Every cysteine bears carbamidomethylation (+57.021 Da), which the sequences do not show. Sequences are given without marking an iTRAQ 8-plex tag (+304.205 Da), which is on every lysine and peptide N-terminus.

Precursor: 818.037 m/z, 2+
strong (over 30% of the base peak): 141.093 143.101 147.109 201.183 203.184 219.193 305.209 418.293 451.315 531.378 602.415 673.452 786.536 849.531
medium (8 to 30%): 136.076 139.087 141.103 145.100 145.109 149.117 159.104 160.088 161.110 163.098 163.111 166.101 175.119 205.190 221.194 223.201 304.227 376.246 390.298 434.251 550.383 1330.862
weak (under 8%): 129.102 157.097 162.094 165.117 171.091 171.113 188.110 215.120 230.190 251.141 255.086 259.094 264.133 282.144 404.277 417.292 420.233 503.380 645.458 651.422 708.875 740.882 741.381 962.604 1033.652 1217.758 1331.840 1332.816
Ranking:
1) LLAALPTTVK [99%]
Formula: C62[13C]14H135N17[15N]2O19
Monoisotopic mass: 1634.0592 Da
Intensity explained: 41%
Backbone bonds with an ion: 8 of 9
Protein: Pyruvate-flavodoxin oxidoreductase (MAE_38140, B0JPR2)
Organism: Microcystis aeruginosa
Neutral mass: 1634.059 Da
Residues whose order the peaks leave open: P6-T7
Peak identities:
451.32,y1
550.38,y2
651.42,y3
849.53,y5
962.60,y6
1033.65,y7
1217.76,y9
418.29,b1
531.38,b2
602.42,b3
673.45,b4
786.54,b5
390.30,a1
503.38,a2
645.46,a4
305.21,whole tag

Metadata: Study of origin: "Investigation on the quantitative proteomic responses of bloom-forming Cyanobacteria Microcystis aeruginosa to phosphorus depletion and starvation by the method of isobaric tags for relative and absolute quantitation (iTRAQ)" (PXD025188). Biological source: Microcystis aeruginosa. Digest: trypsin. MS instrument: Q Exactive HF | fragmentation: HCD.